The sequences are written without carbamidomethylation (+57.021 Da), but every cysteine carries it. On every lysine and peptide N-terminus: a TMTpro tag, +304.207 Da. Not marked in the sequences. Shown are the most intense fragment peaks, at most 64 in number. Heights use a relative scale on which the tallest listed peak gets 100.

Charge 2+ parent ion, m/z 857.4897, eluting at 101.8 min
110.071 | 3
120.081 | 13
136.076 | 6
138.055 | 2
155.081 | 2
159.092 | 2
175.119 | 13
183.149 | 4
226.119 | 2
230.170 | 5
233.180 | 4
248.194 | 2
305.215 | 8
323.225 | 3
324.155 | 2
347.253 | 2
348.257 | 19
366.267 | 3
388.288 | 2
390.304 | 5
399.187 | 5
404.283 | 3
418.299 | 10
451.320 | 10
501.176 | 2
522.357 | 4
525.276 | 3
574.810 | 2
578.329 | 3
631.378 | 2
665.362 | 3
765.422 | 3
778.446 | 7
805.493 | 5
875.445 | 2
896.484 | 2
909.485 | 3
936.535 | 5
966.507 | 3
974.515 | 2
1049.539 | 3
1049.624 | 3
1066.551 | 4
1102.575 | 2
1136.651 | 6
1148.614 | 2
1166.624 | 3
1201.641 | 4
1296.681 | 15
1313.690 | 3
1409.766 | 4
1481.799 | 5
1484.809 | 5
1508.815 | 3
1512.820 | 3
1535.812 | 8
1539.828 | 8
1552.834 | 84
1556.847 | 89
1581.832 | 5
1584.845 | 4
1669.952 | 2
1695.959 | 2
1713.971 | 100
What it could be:
#1 LCSLMGTVFLLR: 99%
Mods: only the fixed ones | Calculated mass: 1712.9642 Da | Precursor mass error: +0.4 ppm | Intensity explained: 38% | Bond coverage: 9 of 11 | Source protein: Sphingomyelin synthase-related protein 1 (Samd8, Q641X0) | Location: 295-306 | Organism: Rattus norvegicus | Stretches of unproven order: T7-V8
Assignments: 175.12 (y(1)), 805.49 (y(7)), 936.54 (y(8)), 1049.62 (y(9)), 1136.65 (y(10)), 1296.68 (y(11)), 418.30 (b(1)), 578.33 (b(2)), 665.36 (b(3)), 778.45 (b(4)), 909.49 (b(5)), 966.51 (b(6)), 1166.62 (b(8)), 1313.69 (b(9)), 1049.54 (b(7)-H2O), 1148.61 (b(8)-H2O), 390.30 (a(1)), 1713.97 (p), 120.08 (F immonium), 305.22 (cleaved tag)

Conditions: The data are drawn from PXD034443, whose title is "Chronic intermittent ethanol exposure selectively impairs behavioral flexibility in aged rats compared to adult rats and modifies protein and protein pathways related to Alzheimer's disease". Organism of origin: Rattus norvegicus. Sample conditions: material: hippocampus; time: aged (70 weeks old at start); tmt mix: ethanol gavage and water gavage rats; fraction: 9. For digestion, trypsin was used. MS/MS acquired on Q Exactive HF.